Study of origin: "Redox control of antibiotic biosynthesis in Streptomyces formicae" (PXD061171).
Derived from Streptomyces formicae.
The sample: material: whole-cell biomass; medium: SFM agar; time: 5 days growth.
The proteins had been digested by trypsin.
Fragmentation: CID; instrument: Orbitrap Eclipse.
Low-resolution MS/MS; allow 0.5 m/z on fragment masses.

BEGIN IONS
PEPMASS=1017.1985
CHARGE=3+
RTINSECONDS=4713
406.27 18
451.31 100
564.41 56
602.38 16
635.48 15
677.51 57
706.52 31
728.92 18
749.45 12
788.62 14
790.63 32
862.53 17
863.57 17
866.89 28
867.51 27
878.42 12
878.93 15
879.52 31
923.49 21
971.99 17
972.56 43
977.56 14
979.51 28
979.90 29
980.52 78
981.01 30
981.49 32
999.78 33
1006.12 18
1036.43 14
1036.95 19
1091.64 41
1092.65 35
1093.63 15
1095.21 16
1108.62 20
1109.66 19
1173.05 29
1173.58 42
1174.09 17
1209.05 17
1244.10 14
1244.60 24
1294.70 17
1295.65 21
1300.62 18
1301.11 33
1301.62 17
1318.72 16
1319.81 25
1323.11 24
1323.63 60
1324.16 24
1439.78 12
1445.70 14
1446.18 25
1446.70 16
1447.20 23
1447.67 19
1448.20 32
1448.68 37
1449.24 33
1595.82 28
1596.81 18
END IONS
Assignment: (tmtpro)-TPVFIN(deam)NNIHGNEWEGTDAALK(tmtpro)
Estimated confidence: 0.85
Runners-up: (tmtpro)-TPVFINN(deam)NIHGNEWEGTDAALK(tmtpro) (0.05)
Molecular formula: C124[13C]14H211N31[15N]4O42; Precursor error: -2.1 ppm; Intensity explained: 34%; Backbone bonds with an ion: 14 of 21; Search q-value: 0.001; Protein's organism: Streptomyces formicae; Observed mass: 3048.574 Da
Ion assignments, assuming the first: [(406.27, "b1"), (451.31, "y1"), (564.41, "y2"), (602.38, "b3"), (635.48, "y3"), (706.52, "y4"), (749.45, "b4"), (862.53, "b5"), (866.89, "y13(2+)"), (878.93, "b13(2+)"), (977.56, "b6"), (979.51, "y7"), (979.90, "y15(2+)"), (1036.95, "y16(2+)"), (1091.64, "b7"), (1092.65, "b7 isotope"), (1108.62, "y8"), (1173.05, "b18(2+)"), (1294.70, "y9"), (1318.72, "b9"), (1323.11, "y21(2+)")]